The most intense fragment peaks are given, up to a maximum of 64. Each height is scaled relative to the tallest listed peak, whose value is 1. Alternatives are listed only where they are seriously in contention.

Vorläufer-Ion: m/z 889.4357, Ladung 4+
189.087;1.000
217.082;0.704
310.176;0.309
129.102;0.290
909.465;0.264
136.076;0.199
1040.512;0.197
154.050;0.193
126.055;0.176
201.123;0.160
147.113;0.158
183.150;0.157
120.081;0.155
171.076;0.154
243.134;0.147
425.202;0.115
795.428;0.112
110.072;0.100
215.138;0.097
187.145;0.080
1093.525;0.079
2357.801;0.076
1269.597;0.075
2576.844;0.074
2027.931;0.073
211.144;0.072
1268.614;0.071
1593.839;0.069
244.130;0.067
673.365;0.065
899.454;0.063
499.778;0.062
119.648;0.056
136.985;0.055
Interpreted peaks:
147.113,y1 +K
310.176,y2 +Y
425.202,y3 +D
795.428,y7
909.465,y8 +N
1040.512,y9 +M
1268.614,y11 +DI
217.082,b2 +SE
129.102,y1-H2O
189.087,a2
187.145,internal IT-CO
201.123,internal TV
215.138,internal IT
244.130,internal DK
110.072,H immonium
120.081,F immonium
136.076,Y immonium
Rank 1: SESDSVFDQHGITVLVDKESLDIMNGTVIDYK, 0.90
Mods: none
Theoretical neutral mass: 3553.7134 Da
Error: +0.1 ppm
Source protein: Uncharacterized protein SufA (sufA, O32113)
Protein's organism: Bacillus subtilis
Stretches of unproven order: S1-E2, S3-L21, D22-I23, G26-I29

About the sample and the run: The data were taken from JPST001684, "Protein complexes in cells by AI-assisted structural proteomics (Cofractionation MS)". Origin (species): Bacillus subtilis subsp. subtilis str. 168. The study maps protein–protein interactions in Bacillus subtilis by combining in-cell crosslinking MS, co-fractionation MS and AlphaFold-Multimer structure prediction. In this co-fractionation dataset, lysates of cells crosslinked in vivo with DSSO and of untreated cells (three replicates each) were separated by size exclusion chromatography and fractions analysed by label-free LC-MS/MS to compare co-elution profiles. Experimental condition: strain: 168. Proteins were proteolysed with trypsin. The instrument in this experiment was Q Exactive.